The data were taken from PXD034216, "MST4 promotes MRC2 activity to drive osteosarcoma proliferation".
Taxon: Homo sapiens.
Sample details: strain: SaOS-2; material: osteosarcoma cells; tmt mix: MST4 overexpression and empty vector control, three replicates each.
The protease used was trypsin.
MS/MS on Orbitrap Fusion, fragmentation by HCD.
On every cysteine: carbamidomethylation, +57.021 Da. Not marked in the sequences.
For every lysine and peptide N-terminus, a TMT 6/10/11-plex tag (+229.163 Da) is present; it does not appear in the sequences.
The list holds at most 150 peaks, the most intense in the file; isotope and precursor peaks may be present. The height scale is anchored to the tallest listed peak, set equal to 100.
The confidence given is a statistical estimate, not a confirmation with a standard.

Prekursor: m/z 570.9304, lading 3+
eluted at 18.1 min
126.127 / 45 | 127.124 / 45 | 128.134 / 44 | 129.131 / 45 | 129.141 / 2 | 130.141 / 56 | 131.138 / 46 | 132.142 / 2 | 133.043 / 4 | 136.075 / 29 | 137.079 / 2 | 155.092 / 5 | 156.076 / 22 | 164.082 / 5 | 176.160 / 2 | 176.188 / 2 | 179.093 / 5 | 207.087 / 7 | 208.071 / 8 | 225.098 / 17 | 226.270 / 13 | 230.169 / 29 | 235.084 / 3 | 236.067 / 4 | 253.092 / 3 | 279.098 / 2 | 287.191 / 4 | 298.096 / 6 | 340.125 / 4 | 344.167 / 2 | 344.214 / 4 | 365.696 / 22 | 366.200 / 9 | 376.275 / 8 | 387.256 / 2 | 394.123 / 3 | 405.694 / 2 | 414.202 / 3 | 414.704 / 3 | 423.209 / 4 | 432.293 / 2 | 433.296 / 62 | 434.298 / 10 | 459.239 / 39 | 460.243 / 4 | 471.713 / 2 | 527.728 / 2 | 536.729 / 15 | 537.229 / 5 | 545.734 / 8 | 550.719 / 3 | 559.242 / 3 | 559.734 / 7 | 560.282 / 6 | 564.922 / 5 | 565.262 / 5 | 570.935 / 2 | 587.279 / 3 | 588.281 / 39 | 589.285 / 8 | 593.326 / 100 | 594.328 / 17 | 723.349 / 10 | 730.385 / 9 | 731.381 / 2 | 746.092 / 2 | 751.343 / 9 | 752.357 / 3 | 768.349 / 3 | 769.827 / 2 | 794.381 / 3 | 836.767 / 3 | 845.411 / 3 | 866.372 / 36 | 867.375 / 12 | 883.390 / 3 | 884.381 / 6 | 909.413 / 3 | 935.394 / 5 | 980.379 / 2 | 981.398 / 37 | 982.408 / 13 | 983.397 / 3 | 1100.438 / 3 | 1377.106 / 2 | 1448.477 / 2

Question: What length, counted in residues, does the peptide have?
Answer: 11 amino acid residues.

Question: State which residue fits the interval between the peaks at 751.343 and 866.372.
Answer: Gap 115.029: aspartate (D), residue mass 115.027.

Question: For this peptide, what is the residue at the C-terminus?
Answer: Residue: lysine (K).

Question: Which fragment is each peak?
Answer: tag reporter = 126.127 | tag reporter = 127.124 | tag reporter = 128.134 | tag reporter = 129.131 | tag reporter = 129.141 | tag reporter = 130.141 | tag reporter = 131.138 | tag reporter isotope = 132.142 | imm(C(cam)) = 133.043 | imm(Y) = 136.075 | imm(Y) isotope = 137.079 | N[Deamidated]H-CO internal = 225.098 | cleaved tag = 230.169 | N[Deamidated]H internal = 253.092 | YD internal = 279.098 | b1 = 287.191 | HC internal = 298.096 | b2 = 344.214 | y4²⁺ = 365.696 | y4²⁺ isotope = 366.200 | y1 = 376.275 | YDN[Deamidated] internal = 394.123 | y5²⁺ = 423.209 | y2 = 433.296 | y2 isotope = 434.298 | b3 = 459.239 | b3 isotope = 460.243 | y6-H2O²⁺ = 471.713 | b8²⁺ = 559.734 | a4 = 560.282 | precursor-H2O³⁺ = 564.922 | precursor-H2O³⁺ isotope = 565.262 | b4 = 588.281 | b4 isotope = 589.285 | y3 = 593.326 | y3 isotope = 594.328 | a5 = 723.349 | y4 = 730.385 | b5 = 751.343 | y5 = 845.411 | b6 = 866.372 | b6 isotope = 867.375 | b7 = 981.398 | b7 isotope = 982.408 | b8-H2O = 1100.438

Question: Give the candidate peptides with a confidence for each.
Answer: GGDEYDN[Deamidated]HCGK [99%]